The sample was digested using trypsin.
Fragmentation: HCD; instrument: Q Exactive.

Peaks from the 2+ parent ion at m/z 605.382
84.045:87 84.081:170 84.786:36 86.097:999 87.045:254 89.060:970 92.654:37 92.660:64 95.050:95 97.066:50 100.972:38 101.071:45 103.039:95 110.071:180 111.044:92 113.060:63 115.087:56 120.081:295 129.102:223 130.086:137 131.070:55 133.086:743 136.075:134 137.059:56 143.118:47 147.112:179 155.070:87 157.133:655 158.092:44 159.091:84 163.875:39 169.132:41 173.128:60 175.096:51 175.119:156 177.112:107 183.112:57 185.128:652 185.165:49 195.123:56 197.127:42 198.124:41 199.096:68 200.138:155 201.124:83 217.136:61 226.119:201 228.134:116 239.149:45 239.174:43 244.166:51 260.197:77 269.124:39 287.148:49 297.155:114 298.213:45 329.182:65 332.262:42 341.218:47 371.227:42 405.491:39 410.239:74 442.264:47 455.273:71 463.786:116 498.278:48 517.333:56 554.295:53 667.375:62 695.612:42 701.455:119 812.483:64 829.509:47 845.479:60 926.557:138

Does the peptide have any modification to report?
No reportable modification.

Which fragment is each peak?
147.11	y(1) +K
260.20	y(2) +I
517.33	y(5) +SGI
701.46	y(7) +AL
829.51	y(8) +Q
926.56	y(9) +P
463.79	y(9)++
185.13	b(2) +AI
129.10	y(1)-H2O
130.09	y(1)-NH3
812.48	y(8)-NH3
455.27	y(9)-NH3++
157.13	a(2)
297.16	internal-PQA
329.18	internal-ALSG
371.23	internal-LSGI
410.24	internal-PQAL
554.30	internal-PQALSG
84.05	Imm-Q-NH3
84.08	Imm-K-NH3
86.10	Imm-L/I
101.07	Imm-Q

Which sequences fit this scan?
AIVPQALSGIIK (99%)